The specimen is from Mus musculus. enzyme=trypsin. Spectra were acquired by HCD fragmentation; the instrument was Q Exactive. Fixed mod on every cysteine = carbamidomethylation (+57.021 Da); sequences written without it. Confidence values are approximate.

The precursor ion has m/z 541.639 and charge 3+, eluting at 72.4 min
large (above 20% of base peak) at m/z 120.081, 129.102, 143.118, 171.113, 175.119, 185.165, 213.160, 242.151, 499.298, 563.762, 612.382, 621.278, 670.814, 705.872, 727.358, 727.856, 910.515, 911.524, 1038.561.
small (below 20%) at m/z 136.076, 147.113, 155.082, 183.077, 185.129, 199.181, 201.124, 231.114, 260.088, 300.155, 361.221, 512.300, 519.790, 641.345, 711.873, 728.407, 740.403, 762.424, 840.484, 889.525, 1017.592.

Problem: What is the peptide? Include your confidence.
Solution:
  VLGDSLGAGIVEHLSR	near certain, 99%

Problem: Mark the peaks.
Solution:
175.119  y1
512.300  y4
641.345  y5
740.403  y6
910.515  y8
1038.561  y10
519.790  y10++
705.872  y14++
762.424  y15++
213.160  b2
185.165  a2
242.151  internal-LGA
260.088  internal-GDS

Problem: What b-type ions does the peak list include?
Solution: b2.